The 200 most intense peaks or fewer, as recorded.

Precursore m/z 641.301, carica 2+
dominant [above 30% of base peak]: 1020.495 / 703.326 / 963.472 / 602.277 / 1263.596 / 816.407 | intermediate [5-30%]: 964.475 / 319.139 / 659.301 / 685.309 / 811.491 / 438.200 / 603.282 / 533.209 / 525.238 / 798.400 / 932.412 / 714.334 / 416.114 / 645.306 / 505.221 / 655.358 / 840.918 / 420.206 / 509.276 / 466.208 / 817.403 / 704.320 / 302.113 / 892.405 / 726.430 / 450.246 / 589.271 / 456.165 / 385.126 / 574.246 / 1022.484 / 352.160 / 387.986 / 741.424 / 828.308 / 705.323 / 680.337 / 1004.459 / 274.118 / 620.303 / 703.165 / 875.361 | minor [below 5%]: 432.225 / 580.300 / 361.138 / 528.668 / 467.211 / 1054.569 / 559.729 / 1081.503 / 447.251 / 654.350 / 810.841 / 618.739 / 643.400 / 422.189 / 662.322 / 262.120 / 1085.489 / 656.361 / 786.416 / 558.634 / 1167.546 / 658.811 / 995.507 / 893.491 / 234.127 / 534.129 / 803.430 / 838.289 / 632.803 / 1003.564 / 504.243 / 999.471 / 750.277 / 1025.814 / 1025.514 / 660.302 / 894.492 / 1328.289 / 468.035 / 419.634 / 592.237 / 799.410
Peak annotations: 234.127 -> a2 | 262.120 -> b2 | 319.139 -> b3 | 352.160 -> y7++ | 466.208 -> b4 | 505.221 -> y5 | 602.277 -> y6 | 603.282 -> y6 M+1 | 632.803 -> precursor-NH3++ | 662.322 -> b6-H2O | 680.337 -> b6 | 685.309 -> y7-H2O | 703.326 -> y7 | 798.400 -> y8-H2O | 799.410 -> y8-H2O M+1 | 816.407 -> y8 | 817.403 -> y8 M+1 | 963.472 -> y9 | 964.475 -> y9 M+1 | 1020.495 -> y10 | 1167.546 -> y11
Best candidate: (cam)-GFGFITPEDGGK (prob. 85%)
Molecular formula: C58H84N14O19; Intensity explained: 50%; Cleavages seen: 7 of 11; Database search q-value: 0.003; Neutral mass: 1280.587 Da; Residues whose order the peaks leave open: E8-K12

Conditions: The proteins underwent trypsin digestion. The instrument was timsTOF Pro.